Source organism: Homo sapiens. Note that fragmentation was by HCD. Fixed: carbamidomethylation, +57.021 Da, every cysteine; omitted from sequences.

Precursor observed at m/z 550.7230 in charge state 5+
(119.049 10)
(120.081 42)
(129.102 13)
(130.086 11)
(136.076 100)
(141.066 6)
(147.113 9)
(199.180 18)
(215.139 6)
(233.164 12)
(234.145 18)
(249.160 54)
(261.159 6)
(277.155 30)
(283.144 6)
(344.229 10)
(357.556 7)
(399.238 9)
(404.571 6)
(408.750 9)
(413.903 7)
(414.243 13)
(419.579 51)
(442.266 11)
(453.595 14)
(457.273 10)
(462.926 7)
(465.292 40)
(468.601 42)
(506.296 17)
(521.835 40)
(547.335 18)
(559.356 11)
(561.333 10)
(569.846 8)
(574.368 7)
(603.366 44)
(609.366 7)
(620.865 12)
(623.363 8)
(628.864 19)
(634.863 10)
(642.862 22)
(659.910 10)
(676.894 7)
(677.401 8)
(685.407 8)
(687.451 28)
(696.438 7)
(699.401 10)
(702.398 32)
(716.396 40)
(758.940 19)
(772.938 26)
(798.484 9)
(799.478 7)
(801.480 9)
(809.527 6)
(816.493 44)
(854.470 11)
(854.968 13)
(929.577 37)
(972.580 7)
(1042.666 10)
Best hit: GEGPRRLKNLYFLYLIELRALSK (secure, 99%)
Theoretical neutral mass: 2748.5803 Da; Matched intensity: 62%; Bond coverage: 11 of 22; Measured neutral mass: 2748.579 Da; Residues the ladder does not order: G1-L10, R19-L21
What each peak is:
F immonium	120.08
y1-H2O	129.10
y1-NH3	130.09
Y immonium	136.08
y1	147.11
FL-CO internal	233.16
y2	234.15
LY-CO internal	249.16
FL internal	261.16
LY internal	277.16
y6++	344.23
ELR internal	399.24
y7++	408.75
y8++	465.29
y9++	521.84
b10++	561.33
y5	574.37
y10++	603.37
b11++	642.86
y11++	659.91
y6	687.45
b12++	716.40
b13++	772.94
y7-H2O	798.48
y7	816.49
b14++	854.47
b14++ M+1	854.97
y8	929.58
y9	1042.67